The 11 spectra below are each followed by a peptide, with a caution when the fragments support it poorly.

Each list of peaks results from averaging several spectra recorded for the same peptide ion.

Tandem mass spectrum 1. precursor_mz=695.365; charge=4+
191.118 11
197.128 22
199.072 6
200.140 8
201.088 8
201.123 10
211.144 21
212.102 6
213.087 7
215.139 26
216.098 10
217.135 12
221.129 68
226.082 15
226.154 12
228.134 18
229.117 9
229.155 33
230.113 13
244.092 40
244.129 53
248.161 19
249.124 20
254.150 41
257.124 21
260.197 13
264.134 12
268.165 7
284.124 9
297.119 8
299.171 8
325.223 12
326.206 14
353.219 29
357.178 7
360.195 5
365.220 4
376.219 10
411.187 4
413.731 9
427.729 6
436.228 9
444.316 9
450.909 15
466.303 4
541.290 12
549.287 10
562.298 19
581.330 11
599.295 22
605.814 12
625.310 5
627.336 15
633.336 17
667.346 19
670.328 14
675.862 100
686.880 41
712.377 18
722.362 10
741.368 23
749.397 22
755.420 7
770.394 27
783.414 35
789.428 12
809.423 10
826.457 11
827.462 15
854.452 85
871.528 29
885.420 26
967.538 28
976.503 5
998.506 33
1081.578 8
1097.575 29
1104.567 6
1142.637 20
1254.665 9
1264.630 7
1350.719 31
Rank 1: LGQHYLAALNEAFPGVVLDHAWQTK (99%)
Matched intensity: 59% | Species: Escherichia coli
Assignments: {"y12++": 675.862, "b8": 854.452, "int. PGV": 254.150, "int. NE": 244.092, "b7": 783.414, "y8": 998.506, "y12": 1350.719, "int. PGVV": 353.219, "y9": 1097.575, "b9": 967.538, "y6": 770.394, "y7": 885.420, "b5": 599.295, "y13++": 749.397, "y12-NH3++": 667.346, "y2": 248.161, "y4": 562.298, "b6": 712.377, "int. LN": 228.134, "y5": 633.336, "y11++": 627.336, "int. NE-H2O": 226.082, "y12+++": 450.909, "int. QT": 230.113, "b10++": 541.290, "b11++": 605.814, "int. PGVVLD": 581.330, "a8": 826.457, "int. LD-CO": 201.123, "y9++": 549.287, "y3": 376.219, "int. NE-CO": 216.098, "int. LD": 229.117, "b4": 436.228, "int. LN-CO": 200.140, "b3": 299.171, "int. EA": 201.088, "b10": 1081.578, "b12-NH3": 1264.630, "a7": 755.420, "int. LNE": 357.178, "int. QT-H2O": 212.102, "b8++": 427.729, "int. PGVVL": 466.303}

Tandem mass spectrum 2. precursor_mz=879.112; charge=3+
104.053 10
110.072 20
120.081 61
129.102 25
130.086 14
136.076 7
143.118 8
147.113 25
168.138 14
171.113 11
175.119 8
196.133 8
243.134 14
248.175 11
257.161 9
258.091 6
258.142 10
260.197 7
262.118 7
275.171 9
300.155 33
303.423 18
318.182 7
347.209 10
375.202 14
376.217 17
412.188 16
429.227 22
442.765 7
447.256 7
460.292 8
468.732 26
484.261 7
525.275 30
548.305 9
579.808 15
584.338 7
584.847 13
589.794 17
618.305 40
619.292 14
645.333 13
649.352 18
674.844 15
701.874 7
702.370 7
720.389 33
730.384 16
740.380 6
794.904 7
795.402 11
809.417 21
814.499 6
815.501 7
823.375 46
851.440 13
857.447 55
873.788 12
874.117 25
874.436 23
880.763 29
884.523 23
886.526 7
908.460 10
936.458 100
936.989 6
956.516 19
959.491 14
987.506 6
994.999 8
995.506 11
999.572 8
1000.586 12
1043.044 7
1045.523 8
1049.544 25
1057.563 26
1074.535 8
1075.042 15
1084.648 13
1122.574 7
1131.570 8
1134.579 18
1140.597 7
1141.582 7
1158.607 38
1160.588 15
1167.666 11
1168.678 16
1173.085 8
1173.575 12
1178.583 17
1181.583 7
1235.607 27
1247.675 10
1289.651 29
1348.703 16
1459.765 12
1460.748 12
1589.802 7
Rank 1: LGFGIYN[+0.9840]VHM[+15.9949]GFDPANADALAALLK (70%); alternatively LGFGIYNVHM[+15.9949]GFDPAN[+0.9840]ADALAALLK (20%)
Positional isomers that this scan does not fully resolve.
Species: Escherichia coli
Assignments, assuming the first: {"Imm-F": 120.081, "y1-H2O": 129.102, "y1": 147.113, "Imm-H": 110.072, "y20++ iso1": 1075.042, "b4": 375.202, "y1-NH3": 130.086, "y12": 1167.666, "b2": 171.113, "a4": 347.209, "Imm-M": 104.053, "a2": 143.118, "y10": 999.572, "y20++": 1074.535, "y12++": 584.338, "b3": 318.182, "Imm-Y": 136.076, "y21-NH3++": 1122.574, "y2": 260.197, "y8": 814.499}

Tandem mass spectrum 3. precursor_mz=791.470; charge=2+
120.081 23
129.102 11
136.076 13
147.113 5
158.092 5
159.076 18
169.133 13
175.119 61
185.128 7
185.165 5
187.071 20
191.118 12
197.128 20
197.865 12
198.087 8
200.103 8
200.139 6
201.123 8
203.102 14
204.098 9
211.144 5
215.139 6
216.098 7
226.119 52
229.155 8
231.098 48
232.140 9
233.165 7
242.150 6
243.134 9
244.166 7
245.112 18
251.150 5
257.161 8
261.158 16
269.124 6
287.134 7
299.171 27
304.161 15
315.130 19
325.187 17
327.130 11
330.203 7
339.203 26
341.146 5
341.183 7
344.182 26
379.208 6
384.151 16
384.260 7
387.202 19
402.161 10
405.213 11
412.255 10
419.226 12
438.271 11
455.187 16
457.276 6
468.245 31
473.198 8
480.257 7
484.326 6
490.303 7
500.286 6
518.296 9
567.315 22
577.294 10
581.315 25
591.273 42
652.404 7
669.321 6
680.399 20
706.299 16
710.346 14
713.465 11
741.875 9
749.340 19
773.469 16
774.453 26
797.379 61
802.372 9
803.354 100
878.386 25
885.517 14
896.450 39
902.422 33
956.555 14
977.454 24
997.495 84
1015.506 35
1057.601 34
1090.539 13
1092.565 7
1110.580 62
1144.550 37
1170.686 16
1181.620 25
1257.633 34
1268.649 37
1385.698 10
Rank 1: LANLLTAGDTKPVLR (90%)
Matched intensity: 13% | Species: Escherichia coli
Assignments: {"y1": 175.119, "y10": 1057.601, "b3": 299.171, "b7-NH3": 680.399, "y11": 1170.686, "y9": 956.555, "y8": 885.517, "y6": 713.465, "b4": 412.255, "a4": 384.260, "b2": 185.128, "y4": 484.326, "y1-NH3": 158.092}

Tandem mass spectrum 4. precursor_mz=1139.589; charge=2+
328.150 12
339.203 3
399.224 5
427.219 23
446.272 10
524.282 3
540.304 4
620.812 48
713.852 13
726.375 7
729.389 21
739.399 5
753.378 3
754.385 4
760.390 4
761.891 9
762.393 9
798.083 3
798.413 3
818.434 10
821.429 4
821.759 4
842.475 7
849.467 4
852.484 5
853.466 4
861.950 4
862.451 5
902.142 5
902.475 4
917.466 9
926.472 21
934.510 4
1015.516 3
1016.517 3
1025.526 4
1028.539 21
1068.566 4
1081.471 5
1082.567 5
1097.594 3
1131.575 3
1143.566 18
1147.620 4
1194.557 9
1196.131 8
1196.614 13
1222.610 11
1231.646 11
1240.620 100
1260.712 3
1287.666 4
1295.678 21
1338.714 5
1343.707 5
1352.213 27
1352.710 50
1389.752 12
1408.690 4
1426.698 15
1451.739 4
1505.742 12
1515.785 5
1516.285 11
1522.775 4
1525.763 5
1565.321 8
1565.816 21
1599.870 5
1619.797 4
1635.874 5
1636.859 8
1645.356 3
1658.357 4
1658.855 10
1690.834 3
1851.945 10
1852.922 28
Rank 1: LAQLPTEVWPN[+0.9840]GELPADLASR (90%)
Matched intensity: 44% | Species: Escherichia coli
Assignments: {"y12": 1240.620, "y12++": 620.812, "y17": 1852.922, "int. PTEV": 427.219, "y10": 1028.539, "y7": 729.389, "y11": 1143.566, "y13": 1426.698, "y13++": 713.852, "int. PTE": 328.150, "y12-H2O": 1222.610, "y4": 446.272, "y8": 842.475, "y14": 1525.763, "b8": 852.484, "y14-H2O++": 754.385, "y13-H2O": 1408.690, "int. QLP": 339.203}

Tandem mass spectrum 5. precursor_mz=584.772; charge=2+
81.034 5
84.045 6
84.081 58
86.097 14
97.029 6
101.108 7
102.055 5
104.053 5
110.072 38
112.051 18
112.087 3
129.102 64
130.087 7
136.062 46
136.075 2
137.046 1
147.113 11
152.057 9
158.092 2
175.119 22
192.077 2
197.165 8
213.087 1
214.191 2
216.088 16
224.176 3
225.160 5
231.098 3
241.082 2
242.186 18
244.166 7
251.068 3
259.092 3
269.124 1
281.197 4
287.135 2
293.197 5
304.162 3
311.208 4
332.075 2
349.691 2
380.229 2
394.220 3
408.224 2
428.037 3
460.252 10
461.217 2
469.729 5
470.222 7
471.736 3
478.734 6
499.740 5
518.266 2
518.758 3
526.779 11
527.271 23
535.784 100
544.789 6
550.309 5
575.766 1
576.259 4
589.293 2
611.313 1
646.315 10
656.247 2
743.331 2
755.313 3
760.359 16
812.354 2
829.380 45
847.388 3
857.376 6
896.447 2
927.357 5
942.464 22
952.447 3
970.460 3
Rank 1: KIS[+79.9663]NGEGVER (99%)
Matched intensity: 50% | Species: Escherichia coli
Assignments: {"precursor-H3PO4++": 535.784, "Imm-K-NH3": 84.081, "y8-H3PO4": 829.380, "y9-H3PO4": 942.464, "y1": 175.119, "b2": 242.186, "y7": 760.359, "Imm-L/I": 86.097, "y4": 460.252, "y6": 646.315, "a1": 101.108, "Imm-E-H2O": 84.045, "y8": 927.357, "Imm-E": 102.055, "b2-NH3": 225.160, "precursor-NH3++": 576.259, "b3-H3PO4": 311.208, "y9-H3PO4++": 471.736, "Imm-R-NH3": 112.087, "b2-H2O": 224.176, "y2": 304.162, "y5": 589.293, "y1-NH3": 158.092, "y7-NH3": 743.331, "b9-H3PO4": 896.447, "a2": 214.191, "y2-NH3": 287.135, "precursor-H2O++": 575.766, "b6-H3PO4": 611.313}

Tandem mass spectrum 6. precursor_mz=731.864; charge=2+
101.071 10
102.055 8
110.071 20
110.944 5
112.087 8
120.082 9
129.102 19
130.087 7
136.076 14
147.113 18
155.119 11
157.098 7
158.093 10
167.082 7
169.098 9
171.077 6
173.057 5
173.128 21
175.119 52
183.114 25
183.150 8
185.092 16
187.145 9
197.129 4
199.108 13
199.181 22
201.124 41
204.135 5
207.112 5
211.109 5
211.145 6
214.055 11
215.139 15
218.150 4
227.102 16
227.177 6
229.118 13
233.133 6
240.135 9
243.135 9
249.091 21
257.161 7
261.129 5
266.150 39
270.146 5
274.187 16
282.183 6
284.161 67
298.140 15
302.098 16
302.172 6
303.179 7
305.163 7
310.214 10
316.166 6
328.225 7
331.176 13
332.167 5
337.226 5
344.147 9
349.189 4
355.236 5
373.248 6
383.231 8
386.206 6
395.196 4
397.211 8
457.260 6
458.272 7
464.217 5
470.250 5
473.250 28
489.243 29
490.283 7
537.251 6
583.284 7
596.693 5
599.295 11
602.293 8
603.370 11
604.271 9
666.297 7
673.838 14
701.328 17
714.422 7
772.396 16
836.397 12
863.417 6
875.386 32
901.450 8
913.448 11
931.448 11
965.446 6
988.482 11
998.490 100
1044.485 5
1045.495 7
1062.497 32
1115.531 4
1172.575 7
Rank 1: LITM[+15.9949]ISSPN[+0.9840]GEQR (99%)
Matched intensity: 20% | Species: Escherichia coli
Assignments: {"y1": 175.119, "y8": 875.386, "y4": 489.243, "a2": 199.181, "y6": 701.328, "y9": 988.482, "y1-NH3": 158.093, "b3-H2O": 310.214, "Imm-Q": 101.071, "y5": 604.271, "Imm-R-NH3": 112.087, "Imm-E": 102.055, "y2": 303.179, "y11-CH4SO": 1172.575, "b3": 328.225, "b4-H2O": 457.260, "b2": 227.177}

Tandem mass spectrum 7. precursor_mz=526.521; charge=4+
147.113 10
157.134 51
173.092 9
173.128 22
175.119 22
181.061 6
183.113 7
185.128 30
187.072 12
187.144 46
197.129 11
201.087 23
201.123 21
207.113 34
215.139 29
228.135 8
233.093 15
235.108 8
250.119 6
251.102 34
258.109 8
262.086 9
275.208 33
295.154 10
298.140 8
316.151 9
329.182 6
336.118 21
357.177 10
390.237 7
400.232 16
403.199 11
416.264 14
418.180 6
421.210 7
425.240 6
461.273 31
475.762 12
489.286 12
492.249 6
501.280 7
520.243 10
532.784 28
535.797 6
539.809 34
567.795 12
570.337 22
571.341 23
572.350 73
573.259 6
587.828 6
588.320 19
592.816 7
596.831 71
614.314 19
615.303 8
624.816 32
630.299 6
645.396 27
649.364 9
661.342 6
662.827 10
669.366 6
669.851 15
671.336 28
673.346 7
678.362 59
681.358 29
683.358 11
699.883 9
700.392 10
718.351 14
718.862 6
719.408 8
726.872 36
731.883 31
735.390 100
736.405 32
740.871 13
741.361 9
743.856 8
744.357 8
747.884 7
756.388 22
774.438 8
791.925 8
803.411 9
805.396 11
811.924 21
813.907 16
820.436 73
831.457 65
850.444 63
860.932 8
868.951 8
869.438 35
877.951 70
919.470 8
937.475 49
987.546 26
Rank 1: LAYDGLN[+0.9840]YNTYRNQIRK (90%)
Matched intensity: 21% | Species: Escherichia coli
Assignments: {"y9++": 596.831, "y10++": 678.362, "a2": 157.134, "y11-H2O++": 726.872, "y14-H2O++": 869.438, "y8++": 539.809, "b2": 185.128, "y13-H2O++": 811.924, "int. YDG": 336.118, "y9-NH3++": 588.320, "y10-NH3++": 669.851, "y7++": 489.286, "b5": 520.243, "y1": 147.113, "a5": 492.249, "y9-H2O++": 587.828}

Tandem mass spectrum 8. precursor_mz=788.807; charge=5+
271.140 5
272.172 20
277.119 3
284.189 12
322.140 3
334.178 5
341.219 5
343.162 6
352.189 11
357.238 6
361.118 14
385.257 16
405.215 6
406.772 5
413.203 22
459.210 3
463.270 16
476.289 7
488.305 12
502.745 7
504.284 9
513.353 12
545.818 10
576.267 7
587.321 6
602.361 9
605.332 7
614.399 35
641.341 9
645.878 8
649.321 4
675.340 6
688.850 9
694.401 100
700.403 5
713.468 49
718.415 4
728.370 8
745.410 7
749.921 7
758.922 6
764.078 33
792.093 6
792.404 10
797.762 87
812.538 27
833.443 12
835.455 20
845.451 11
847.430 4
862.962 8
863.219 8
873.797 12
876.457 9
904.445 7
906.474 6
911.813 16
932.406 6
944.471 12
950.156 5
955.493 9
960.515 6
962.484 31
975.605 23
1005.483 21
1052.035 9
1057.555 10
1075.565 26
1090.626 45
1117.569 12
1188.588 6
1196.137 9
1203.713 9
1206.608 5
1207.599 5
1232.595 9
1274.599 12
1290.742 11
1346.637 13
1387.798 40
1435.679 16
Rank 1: LAVGYTLDELMN[+0.9840]DITGGRTPASFEPSIDYVVTKIPR (98%)
Matched intensity: 73% | Species: Escherichia coli
Assignments: {"y12++": 694.401, "y22+++": 797.762, "y6": 713.468, "y9": 1090.626, "y12": 1387.798, "y5": 614.399, "y21+++": 764.078, "b9": 962.484, "y7": 812.538, "b10": 1075.565, "y8": 975.605, "int. PSID": 413.203, "y23+++": 835.455, "y2": 272.172, "y3": 385.257, "y12+++": 463.270, "b8": 833.443, "b9-H2O": 944.471, "y24+++": 873.797, "y8++": 488.305, "y4": 513.353, "y11": 1290.742, "b10-H2O": 1057.555, "y9++": 545.818, "y10": 1203.713, "y10++": 602.361, "y22++": 1196.137, "b5": 504.284, "y11++": 645.878, "int. PSIDY": 576.267, "a5": 476.289, "y13-H2O++": 749.921, "b6": 605.332, "y13++": 758.922, "b11-H2O": 1188.588, "y6++": 357.238, "b6-H2O": 587.321, "int. PSIDYV": 675.340, "b11 iso1": 1207.599, "b11": 1206.608, "b7-H2O": 700.403, "b4": 341.219, "y7++": 406.772, "b7": 718.415, "int. TLDE": 459.210, "int. GYT": 322.140, "int. FE": 277.119}

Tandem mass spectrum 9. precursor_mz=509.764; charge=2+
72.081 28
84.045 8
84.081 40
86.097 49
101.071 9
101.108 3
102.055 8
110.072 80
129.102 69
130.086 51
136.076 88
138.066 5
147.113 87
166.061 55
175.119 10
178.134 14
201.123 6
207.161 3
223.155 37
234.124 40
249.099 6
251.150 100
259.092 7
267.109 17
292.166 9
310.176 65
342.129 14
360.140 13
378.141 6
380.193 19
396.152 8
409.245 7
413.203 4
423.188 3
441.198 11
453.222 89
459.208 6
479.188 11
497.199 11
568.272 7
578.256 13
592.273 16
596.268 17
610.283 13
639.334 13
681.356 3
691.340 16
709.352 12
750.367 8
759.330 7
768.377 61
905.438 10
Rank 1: LHEETVYK (99%)
Matched intensity: 84% | Species: Escherichia coli
Assignments: {"b2": 251.150, "y7++": 453.222, "Imm-Y": 136.076, "y1": 147.113, "Imm-H": 110.072, "y1-H2O": 129.102, "y2": 310.176, "y6": 768.377, "y1-NH3": 130.086, "Imm-L/I": 86.097, "Imm-K-NH3": 84.081, "a2": 223.155, "Imm-V": 72.081, "b3": 380.193, "int. HE": 267.109, "b5-H2O": 592.273, "b6-H2O": 691.340, "int. EET-H2O": 342.129, "b5": 610.283, "int. EET": 360.140, "y5": 639.334, "b6": 709.352, "int. HEET": 497.199, "y7": 905.438, "y2-H2O": 292.166, "Imm-E": 102.055, "Imm-E-H2O": 84.045, "y6-H2O": 750.367, "int. HEE": 396.152, "int. EE": 259.092, "y3": 409.245, "int. EETV": 459.208, "int. HEE-H2O": 378.141, "int. TV": 201.123, "int. HE-H2O": 249.099, "a6": 681.356, "Imm-K": 101.108}

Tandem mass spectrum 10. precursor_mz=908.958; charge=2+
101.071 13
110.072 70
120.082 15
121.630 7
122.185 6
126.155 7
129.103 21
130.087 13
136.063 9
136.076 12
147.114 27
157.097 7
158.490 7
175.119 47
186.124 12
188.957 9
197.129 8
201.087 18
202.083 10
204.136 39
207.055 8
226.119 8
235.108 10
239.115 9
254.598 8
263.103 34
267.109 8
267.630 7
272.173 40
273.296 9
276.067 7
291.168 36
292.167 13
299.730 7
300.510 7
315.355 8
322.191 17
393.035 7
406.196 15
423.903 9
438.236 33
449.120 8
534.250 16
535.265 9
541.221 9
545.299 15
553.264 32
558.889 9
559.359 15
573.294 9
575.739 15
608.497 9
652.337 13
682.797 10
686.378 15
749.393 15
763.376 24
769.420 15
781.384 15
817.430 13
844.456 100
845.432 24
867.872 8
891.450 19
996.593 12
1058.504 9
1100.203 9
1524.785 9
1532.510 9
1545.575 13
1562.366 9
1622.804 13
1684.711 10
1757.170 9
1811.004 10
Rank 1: LAHGGHLTHGSPVN[+0.9840]FSGK (99%)
Matched intensity: 35% | Species: Escherichia coli
Assignments: {"Imm-H": 110.072, "y2": 204.136, "y3": 291.168, "y4": 438.236, "y5": 553.264, "y1": 147.114, "y1-H2O": 129.103, "b3": 322.191, "b7": 686.378, "y7": 749.393, "b8-H2O": 769.420, "Imm-F": 120.082, "a6": 545.299, "y3 iso1": 292.167, "y6": 652.337, "y1-NH3": 130.087, "y2-H2O": 186.124, "b6": 573.294, "y5-H2O": 535.265}

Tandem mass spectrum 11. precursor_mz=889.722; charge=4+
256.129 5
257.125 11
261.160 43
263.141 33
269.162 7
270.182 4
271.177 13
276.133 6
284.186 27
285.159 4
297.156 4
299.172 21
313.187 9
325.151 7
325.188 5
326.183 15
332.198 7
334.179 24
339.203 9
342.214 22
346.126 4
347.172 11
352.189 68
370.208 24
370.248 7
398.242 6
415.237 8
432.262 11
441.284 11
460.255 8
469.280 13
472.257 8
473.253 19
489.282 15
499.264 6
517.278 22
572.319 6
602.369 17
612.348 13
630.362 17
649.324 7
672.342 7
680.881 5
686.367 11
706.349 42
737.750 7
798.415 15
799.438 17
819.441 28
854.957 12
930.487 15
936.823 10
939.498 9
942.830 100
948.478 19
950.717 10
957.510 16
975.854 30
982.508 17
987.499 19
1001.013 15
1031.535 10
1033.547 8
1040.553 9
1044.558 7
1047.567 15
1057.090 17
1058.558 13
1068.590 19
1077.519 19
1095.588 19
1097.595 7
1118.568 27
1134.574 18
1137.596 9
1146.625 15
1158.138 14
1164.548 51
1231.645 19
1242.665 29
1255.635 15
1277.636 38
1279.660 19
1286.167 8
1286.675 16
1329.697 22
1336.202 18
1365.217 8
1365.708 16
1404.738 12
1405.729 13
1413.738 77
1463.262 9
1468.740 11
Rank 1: LFAGAGIVPASSPLGEWR[+0.9840]ETGVKLSTMLNVFGLH (98%)
Matched intensity: 26% | Species: Escherichia coli
Assignments: {"b2": 261.160, "y10": 1118.568, "b6": 517.278, "int. GAGI": 299.172, "y11": 1231.645, "y4": 473.253, "b7": 630.362, "a7": 602.369, "y7": 799.438, "b28+++": 957.510, "y25++": 1365.708, "y23++": 1286.675, "y3": 326.183, "a6": 489.282, "y8": 930.487, "b7-H2O": 612.348, "int. AGAG": 257.125, "y6": 686.367, "a5": 432.262, "int. FAGA": 347.172, "y9": 1031.535, "b5": 460.255, "y2": 269.162, "b3": 332.198, "int. FAG": 276.133, "b6-H2O": 499.264, "y5": 572.319, "int. PAS": 256.129, "int. GIV": 270.182}

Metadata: Material from Escherichia coli was analysed. Frag. method: HCD.